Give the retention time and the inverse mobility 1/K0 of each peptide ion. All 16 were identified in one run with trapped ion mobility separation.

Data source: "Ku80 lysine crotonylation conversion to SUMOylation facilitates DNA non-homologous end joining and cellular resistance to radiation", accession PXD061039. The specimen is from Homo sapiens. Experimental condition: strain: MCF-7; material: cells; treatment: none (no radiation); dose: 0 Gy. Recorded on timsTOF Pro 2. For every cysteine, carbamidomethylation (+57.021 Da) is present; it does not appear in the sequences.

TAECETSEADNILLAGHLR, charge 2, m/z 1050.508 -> 1/K0 1.247, RT 41.6 min
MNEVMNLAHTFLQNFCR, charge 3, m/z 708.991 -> 1/K0 0.953, RT 80.7 min
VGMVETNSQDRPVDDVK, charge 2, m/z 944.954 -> 1/K0 1.165, RT 15.4 min
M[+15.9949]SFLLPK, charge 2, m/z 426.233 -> 1/K0 0.781, RT 41.3 min
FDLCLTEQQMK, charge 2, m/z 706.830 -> 1/K0 1.007, RT 43.7 min
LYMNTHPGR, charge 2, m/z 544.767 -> 1/K0 0.888, RT 6.8 min
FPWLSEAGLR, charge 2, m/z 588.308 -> 1/K0 0.913, RT 58.5 min
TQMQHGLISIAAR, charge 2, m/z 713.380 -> 1/K0 1.041, RT 23.1 min
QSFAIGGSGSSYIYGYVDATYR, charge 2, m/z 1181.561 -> 1/K0 1.258, RT 88.1 min
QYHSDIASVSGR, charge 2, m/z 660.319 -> 1/K0 0.949, RT 7.5 min
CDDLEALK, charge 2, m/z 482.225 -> 1/K0 0.885, RT 16.3 min
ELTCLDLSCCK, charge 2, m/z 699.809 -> 1/K0 0.992, RT 31.2 min
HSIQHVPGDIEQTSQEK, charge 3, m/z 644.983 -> 1/K0 0.830, RT 8.9 min
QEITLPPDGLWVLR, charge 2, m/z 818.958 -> 1/K0 1.054, RT 77.2 min
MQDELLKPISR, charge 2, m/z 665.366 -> 1/K0 0.990, RT 25.4 min
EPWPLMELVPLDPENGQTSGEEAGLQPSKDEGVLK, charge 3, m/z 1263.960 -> 1/K0 1.156, RT 81.2 min